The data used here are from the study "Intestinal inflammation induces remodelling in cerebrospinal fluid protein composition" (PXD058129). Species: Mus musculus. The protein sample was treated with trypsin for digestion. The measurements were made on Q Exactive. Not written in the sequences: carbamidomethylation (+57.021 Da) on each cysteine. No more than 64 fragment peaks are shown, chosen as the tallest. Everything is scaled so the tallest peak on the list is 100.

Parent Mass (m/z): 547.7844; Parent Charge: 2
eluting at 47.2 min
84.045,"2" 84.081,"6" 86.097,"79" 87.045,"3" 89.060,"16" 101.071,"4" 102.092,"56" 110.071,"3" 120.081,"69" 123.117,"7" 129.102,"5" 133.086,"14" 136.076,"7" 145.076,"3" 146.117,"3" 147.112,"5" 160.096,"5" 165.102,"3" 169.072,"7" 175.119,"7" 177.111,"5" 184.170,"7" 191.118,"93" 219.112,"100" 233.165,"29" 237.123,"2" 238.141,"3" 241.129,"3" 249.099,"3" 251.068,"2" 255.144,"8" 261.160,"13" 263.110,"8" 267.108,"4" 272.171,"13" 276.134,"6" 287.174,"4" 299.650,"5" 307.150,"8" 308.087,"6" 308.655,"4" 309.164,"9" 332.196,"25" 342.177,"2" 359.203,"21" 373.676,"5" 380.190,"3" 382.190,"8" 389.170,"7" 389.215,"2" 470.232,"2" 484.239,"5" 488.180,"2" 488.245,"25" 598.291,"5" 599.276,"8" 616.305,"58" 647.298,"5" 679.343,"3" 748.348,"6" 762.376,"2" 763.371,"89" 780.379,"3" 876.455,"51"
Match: AFLFQESPR, 0.99
Molecular formula: C51H75N13O14 | Error: -1.3 ppm | Intensity explained: 75% | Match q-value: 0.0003 | Protein match: Protein kinase C-binding protein NELL2 (Nell2, Q61220) | Protein positions: 60-68 | Neutral mass: 1093.554 Da | Residues the ladder does not order: A1-F2
Assignments:
84.045 Imm-E-H2O
86.097 Imm-L/I
101.071 Imm-Q
120.081 Imm-F
175.119 y1
191.118 a2
219.112 b2
233.165 int(FL-CO)
255.144 y2-NH3
261.160 int(FL)
272.171 y2
276.134 int(FQ)
299.650 y5-H2O(2+)
308.655 y5(2+)
332.196 b3
342.177 y3-NH3
359.203 y3
373.676 y6-NH3(2+)
382.190 y6(2+)
389.215 int(LFQ)
470.232 y4-H2O
488.245 y4
598.291 y5-H2O
599.276 y5-NH3
616.305 y5
763.371 y6
876.455 y7